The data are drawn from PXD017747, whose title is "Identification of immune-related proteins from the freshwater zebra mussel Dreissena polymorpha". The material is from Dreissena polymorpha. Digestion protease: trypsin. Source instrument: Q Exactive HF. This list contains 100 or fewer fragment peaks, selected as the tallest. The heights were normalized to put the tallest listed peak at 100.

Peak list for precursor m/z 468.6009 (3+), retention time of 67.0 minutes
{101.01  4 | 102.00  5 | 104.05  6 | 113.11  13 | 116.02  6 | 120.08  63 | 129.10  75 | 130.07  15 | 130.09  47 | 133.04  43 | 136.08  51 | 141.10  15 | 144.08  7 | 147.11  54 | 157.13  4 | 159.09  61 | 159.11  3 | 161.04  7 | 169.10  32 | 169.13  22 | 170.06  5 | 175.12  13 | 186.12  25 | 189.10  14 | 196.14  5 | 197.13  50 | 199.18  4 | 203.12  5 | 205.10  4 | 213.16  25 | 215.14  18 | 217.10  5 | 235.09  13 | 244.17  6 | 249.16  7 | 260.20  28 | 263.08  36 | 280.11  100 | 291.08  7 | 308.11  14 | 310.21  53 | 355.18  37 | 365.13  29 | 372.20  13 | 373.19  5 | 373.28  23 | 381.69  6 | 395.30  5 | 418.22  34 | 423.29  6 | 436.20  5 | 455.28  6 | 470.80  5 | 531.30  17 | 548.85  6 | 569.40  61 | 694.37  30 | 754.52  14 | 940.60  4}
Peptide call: C[Carbamidomethyl]FGVWK[Carbamidomethyl]PVLLK (prob. 90%)
Molecular formula: C68H106N16O14S
Explained intensity: 63%
Backbone bonds with an ion: 8 of 10
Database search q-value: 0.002
Protein match: Platelet-derived growth factor (PDGF) family profile domain-containing protein (DPMN_116218, A0A9D4QTC7)
Position in protein: 341-351
Observed mass: 1402.781 Da
Order not fixed by the main ion series: C1-F2, P7-V8
Assigned peaks: F immonium (120.08); y(1)-H2O (129.10); y(1)-NH3 (130.09); a(1) (133.04); y(1) (147.11); W immonium (159.09); internal-PV-CO (169.13); internal-PV (197.13); internal-FG (205.10); internal-VL (213.16); y(2) (260.20); a(2) (280.11); b(2) (308.11); internal-PVL (310.21); b(3) (365.13); internal-WK[Carbamidomethyl] (372.20); y(3) (373.28); internal-PVLL (423.29); y(7)^2 (470.80); y(9)^2 (548.85); y(5) (569.40); y(6) (754.52); y(7) (940.60)